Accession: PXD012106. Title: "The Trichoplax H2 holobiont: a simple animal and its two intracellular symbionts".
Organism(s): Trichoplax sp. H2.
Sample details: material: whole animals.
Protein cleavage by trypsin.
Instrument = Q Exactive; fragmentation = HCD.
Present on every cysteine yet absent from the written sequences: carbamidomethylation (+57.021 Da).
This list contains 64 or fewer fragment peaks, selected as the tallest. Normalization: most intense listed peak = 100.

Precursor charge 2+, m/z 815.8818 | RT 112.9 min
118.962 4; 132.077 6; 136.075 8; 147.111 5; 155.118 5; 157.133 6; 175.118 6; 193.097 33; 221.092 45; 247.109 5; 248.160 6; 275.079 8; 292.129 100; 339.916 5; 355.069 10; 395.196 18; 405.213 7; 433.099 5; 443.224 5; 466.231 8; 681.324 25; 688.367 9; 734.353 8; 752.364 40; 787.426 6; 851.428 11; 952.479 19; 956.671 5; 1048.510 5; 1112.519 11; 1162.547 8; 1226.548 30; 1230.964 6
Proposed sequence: GYALNCTVASQAM[Oxidation]TK 0.99
Molecular formula: C67H111N19O24S2
Monoisotopic mass: 1629.7491 Da
Error: -0.0 ppm
Intensity explained: 86%
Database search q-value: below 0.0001
Neutral mass: 1629.749 Da
Order not fixed by the main ion series: G1-Y2, S10-Q11
Explained peaks: 136.075 (imm(Y)), 147.111 (y1), 193.097 (a2), 221.092 (b2), 248.160 (y2), 275.079 (NC internal), 292.129 (b3), 395.196 (y3), 405.213 (b4), 466.231 (y4), 681.324 (y6), 688.367 (y7-CH4SO), 734.353 (y7-H2O), 752.364 (y7), 787.426 (y8-CH4SO), 851.428 (y8), 952.479 (y9), 1048.510 (y10-CH4SO), 1112.519 (y10), 1162.547 (y11-CH4SO), 1226.548 (y11)